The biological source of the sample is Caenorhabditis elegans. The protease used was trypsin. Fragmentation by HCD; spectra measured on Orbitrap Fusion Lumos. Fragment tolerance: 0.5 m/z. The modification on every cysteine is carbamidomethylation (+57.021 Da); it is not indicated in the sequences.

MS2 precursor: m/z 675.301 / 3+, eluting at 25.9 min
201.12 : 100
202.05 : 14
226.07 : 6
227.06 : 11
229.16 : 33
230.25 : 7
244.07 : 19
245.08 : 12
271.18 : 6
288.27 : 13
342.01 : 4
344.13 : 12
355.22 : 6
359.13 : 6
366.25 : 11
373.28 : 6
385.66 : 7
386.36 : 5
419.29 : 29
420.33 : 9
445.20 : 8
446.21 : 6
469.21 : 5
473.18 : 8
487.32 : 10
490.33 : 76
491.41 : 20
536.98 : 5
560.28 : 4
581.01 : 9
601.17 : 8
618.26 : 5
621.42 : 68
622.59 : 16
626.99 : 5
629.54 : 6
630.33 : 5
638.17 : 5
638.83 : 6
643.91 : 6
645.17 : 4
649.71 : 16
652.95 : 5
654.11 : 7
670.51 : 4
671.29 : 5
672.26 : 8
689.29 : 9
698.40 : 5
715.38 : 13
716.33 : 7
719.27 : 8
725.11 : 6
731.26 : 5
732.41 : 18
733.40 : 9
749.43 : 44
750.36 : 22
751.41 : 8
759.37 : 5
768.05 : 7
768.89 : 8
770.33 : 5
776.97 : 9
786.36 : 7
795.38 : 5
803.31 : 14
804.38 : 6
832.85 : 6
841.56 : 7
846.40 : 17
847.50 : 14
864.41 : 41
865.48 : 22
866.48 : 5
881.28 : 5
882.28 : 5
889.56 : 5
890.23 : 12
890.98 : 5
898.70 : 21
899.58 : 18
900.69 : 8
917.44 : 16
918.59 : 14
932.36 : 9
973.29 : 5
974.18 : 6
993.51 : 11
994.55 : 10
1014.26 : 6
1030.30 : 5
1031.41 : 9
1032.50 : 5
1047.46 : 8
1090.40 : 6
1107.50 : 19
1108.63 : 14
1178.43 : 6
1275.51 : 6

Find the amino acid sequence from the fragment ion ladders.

The precursor has m/z 675.301 and charge 3+, which gives a neutral mass of 2022.881 Da.

From the C-terminus, the y series, with water plus one proton (19.018) as its origin:
y2 288.27: +269.25 = a gap (could be L/I + R, in either order)
y3 419.29: +131.02 = M
y4 490.33: +71.04 = A
y5 621.42: +131.09 = M
y6 749.43: +128.01 = K/Q
y7 864.41: +114.98 = D
y8 993.51: +129.10 = E
y9 1107.50: +113.99 = N
Delta mass, final y ion to intact peptide (MH+): 916.39 = an unread stretch

b ions: N-terminus first, starting mass one proton (1.007):
b2 229.16: +228.15 = a gap (could be D + L/I, or E + V, or M + P, or N + N, in either order)
b3 344.13: +114.97 = D
b4 473.18: +129.05 = E
b6 715.38: +242.20 = a gap (could be E + L/I, or K/Q + N, in either order)
b7 846.40: +131.02 = M
b8 917.44: +71.04 = A
b9 1031.41: +113.97 = N
b11 1275.51: +244.10 = a gap (could be D + E, or F + P, or L/I + M, or M(+15.99) + P, in either order)

Together the steps give <gap 228.15>DE<gap 242.20>MANED(K/Q)MAM<gap 269.25>, with each open stretch written as its mass.

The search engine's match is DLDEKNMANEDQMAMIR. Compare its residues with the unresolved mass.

228.15 = DL (calculated 228.111)
242.20 = KN (calculated 242.138)
269.25 = IR (calculated 269.185)
Whole peptide: calculated 2022.881 Da, measured 2022.881.

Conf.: 0.99
Labelled peaks:
- a2, 201.12
- b2, 229.16
- y2-NH3, 271.18
- y2, 288.27
- b3, 344.13
- y3, 419.29
- y3 isotope, 420.33
- b4, 473.18
- y4, 490.33
- y4 isotope, 491.41
- b10 2+ or y10-H2O 2+, 581.01
- y5, 621.42
- y5 isotope, 622.59
- b6, 715.38
- b6 isotope, 716.33
- y6-NH3, 732.41
- y6-NH3 isotope, 733.40
- y6, 749.43
- y6 isotope, 750.36
- b14 2+, 803.31
- b7, 846.40
- y7, 864.41
- y7 isotope, 865.48
- y15 2+, 898.70
- b8, 917.44
- y8, 993.51
- b9, 1031.41
- b9 isotope, 1032.50
- y9, 1107.50
- y9 isotope, 1108.63
- b11, 1275.51